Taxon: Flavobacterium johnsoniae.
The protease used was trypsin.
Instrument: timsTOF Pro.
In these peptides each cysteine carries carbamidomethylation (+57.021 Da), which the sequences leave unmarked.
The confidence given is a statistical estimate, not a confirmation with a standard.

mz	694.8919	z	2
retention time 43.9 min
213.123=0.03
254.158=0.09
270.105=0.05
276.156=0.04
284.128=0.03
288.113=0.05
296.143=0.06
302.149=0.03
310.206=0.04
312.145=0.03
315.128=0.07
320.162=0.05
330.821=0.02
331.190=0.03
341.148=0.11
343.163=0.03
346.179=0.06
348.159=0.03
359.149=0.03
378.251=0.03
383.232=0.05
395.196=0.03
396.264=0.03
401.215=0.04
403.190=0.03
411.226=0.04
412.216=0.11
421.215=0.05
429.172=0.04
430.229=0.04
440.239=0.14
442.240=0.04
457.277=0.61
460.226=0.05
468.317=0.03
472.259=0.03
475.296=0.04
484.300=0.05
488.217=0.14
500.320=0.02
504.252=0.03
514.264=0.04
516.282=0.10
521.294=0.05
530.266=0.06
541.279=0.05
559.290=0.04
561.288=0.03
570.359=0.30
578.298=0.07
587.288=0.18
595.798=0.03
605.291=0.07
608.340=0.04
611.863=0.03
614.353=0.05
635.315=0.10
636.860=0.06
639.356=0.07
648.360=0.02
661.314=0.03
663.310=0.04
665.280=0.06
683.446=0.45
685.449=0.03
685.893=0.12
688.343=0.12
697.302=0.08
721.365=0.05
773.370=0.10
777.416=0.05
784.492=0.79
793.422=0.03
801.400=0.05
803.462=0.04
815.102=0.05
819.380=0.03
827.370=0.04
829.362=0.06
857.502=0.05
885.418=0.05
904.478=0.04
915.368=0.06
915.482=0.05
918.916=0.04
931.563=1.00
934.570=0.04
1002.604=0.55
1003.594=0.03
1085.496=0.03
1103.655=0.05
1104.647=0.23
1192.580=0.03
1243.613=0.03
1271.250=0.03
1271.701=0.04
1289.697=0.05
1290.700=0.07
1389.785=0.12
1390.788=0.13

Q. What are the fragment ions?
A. 302.15 is int TAF-H2O | 320.16 is int TAF | 457.28 is y4 | 570.36 is y5 | 587.29 is b6-H2O | 605.29 is b6 | 608.34 is y11-NH3(2+) | 683.45 is y6 | 685.89 is precursor-H2O(2+) | 688.34 is b7-H2O | 784.49 is y7 | 801.40 is b8-H2O | 931.56 is y8 | 1002.60 is y9 | 1103.66 is y10 | 1271.70 is y12-H2O | 1289.70 is y12 | 1290.70 is y12+i

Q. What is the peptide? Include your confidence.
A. VGETAFTILPNVK
Reliability: 99%

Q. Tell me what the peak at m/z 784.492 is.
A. The ion at m/z 784.492 is y7, corresponding to the last 7 residues (TILPNVK), charge 1+.

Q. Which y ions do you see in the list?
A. y4, y5, y6, y7, y8, y9, y10 and y12.